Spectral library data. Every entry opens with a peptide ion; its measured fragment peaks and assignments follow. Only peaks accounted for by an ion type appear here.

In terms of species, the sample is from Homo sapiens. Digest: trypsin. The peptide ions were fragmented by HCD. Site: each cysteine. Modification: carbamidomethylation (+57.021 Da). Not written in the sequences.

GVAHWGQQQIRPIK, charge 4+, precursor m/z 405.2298
Peak: 101.071 / 62 "Q immonium"
Peak: 110.072 / 192 "H immonium"
Peak: 129.102 / 999 "a2"
Peak: 130.086 / 225 "y1-17"
Peak: 147.113 / 217 "y1"
Peak: 157.097 / 68 "b2"
Peak: 159.091 / 106 "W immonium"
Peak: 181.109 / 116 "internal-AH-28"
Peak: 209.103 / 410 "internal-AH"
Peak: 324.143 / 29 "internal-HW"
Peak: 357.249 / 48 "y3"
Peak: 395.182 / 68 "internal-AHW"
Peak: 433.267 / 33 "y7-17^2"
Peak: 464.262 / 42 "y11^3"
Peak: 487.940 / 46 "y12^3"
Peak: 488.279 / 47 "y12^3+i"
Peak: 497.291 / 28 "y8-17^2"
Peak: 513.352 / 63 "y4"
Peak: 534.324 / 51 "y9^2"
Peak: 618.843 / 54 "y10-17^2"
Peak: 626.434 / 58 "y5"
Peak: 627.355 / 120 "y10^2"
Peak: 882.549 / 46 "y7"
Peak: 1067.627 / 30 "y9"
Assignment confidence: 99%

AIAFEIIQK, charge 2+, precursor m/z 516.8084
Peak: 101.072 / 23 "Q immonium"
Peak: 102.056 / 62 "E immonium"
Peak: 120.081 / 235 "F immonium"
Peak: 129.102 / 106 "y1-18"
Peak: 130.086 / 66 "y1-17"
Peak: 147.113 / 85 "y1"
Peak: 157.134 / 999 "a2"
Peak: 185.129 / 391 "b2"
Peak: 191.118 / 179 "internal-AF-28"
Peak: 199.181 / 33 "internal-II-28"
Peak: 215.139 / 49 "internal-EI-28"
Peak: 219.113 / 254 "internal-AF"
Peak: 225.124 / 26 "internal-EI-18"
Peak: 227.176 / 30 "internal-II"
Peak: 242.150 / 93 "internal-IQ"
Peak: 243.134 / 80 "internal-EI"
Peak: 249.123 / 28 "internal-FE-28"
Peak: 256.166 / 59 "b3"
Peak: 257.161 / 130 "y2-18"
Peak: 258.145 / 214 "y2-17"
Peak: 275.172 / 138 "y2"
Peak: 277.119 / 141 "internal-FE"
Peak: 348.156 / 403 "internal-AFE"
Peak: 355.234 / 24 "internal-IIQ"
Peak: 356.219 / 21 "internal-EII"
Peak: 388.256 / 168 "y3"
Peak: 390.203 / 102 "internal-FEI"
Peak: 461.240 / 207 "internal-IAFE"
Peak: 501.341 / 87 "y4"
Peak: 503.284 / 18 "internal-FEII"
Peak: 612.372 / 18 "y5-18"
Peak: 613.362 / 16 "y5-17"
Peak: 630.383 / 88 "y5"
Peak: 777.452 / 66 "y6"
Peak: 831.466 / 16 "y7-17"
Peak: 848.489 / 130 "y7"
Assignment confidence: 99%